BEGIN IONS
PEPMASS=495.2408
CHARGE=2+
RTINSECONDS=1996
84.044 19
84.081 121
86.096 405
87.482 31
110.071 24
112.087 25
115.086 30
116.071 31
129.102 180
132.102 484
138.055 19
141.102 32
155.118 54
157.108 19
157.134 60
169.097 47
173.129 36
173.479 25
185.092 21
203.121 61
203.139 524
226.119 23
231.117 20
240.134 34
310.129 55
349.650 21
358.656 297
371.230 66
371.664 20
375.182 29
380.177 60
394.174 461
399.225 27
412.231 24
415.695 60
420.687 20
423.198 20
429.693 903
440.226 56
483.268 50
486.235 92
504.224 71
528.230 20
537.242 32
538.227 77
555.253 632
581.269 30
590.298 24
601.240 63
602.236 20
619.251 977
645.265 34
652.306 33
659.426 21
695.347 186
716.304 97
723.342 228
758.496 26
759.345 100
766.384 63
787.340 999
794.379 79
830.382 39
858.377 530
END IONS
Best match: RM[Oxidation]AEDPAAL
Reliability: firm
PTMs: oxidation on M2; Cleavages seen: 6 of 8; Protein match: Putative monooxygenase p33MONOX (KIAA1191, Q96A73); Position in protein: 262-270; Taxon: Homo sapiens; Observed mass: 988.467 Da; Residues the ladder does not order: R1-A3
Ions assigned: 84.044: imm E-18, 86.096: imm L/I, 112.087: imm R-17, 132.102: y1, 141.102: internal PA-28, 169.097: internal PA, 203.139: y2, 240.134: internal PAA, 310.129: b5^2, 349.650: b6-18^2, 358.656: b6^2, 371.230: y4, 375.182: b3, 394.174: b7^2, 420.687: b8-18^2, 429.693: b8^2, 440.226: b4-64, 486.235: prec-18^2, 504.224: b4, 555.253: b5-64, 601.240: b5-18, 619.251: b5, 652.306: b6-64, 716.304: b6, 723.342: b7-64, 759.345: a7, 787.340: b7, 794.379: b8-64, 830.382: a8, 858.377: b8

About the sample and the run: The sample originates from Homo sapiens. Conditions of this sample: run type: fraction series; strain: SK-N-MC expressing HLA-A*02:01; material: cells; health: Ewing sarcoma; treatment: interferon gamma; dose: 100 IU/mL; time: 24 h; extract: HLA class I peptides (bb7.2 immunoprecipitation); fraction: 5. The peptides under study were measured in the absence of a protease digestion step. The peptide ions were fragmented by HCD; the mass spectrometer was Orbitrap Fusion.